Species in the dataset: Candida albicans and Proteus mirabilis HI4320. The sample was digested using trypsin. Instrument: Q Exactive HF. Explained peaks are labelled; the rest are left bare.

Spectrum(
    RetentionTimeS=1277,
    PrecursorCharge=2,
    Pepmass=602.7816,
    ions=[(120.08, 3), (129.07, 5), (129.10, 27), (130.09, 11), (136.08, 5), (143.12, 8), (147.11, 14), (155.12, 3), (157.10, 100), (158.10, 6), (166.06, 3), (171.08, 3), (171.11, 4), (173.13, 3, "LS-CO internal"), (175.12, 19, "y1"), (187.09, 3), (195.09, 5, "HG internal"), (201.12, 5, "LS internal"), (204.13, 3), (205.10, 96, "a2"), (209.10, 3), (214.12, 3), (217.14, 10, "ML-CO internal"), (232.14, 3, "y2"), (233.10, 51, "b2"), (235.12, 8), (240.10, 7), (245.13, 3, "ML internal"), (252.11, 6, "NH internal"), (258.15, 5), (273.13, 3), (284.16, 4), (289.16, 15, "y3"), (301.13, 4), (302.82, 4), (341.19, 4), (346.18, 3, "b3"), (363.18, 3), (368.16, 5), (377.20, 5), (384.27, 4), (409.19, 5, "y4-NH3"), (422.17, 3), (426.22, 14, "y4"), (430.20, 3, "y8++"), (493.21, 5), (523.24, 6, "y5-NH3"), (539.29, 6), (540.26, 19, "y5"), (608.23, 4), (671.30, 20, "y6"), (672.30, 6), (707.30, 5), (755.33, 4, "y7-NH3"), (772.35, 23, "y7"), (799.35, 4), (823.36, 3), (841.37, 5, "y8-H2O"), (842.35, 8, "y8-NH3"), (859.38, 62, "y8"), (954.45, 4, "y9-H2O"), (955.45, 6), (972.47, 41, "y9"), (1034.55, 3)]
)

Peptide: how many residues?
It contains 11 residues.

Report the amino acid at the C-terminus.
It is arginine (R).

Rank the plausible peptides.
TMLSTMNHGGR, 0.99
Probably mixed in: EQQIVDAC(cam)DK [z=2] - y1 147.11, y3 422.17, y4 493.21, y5 608.23, y6 707.30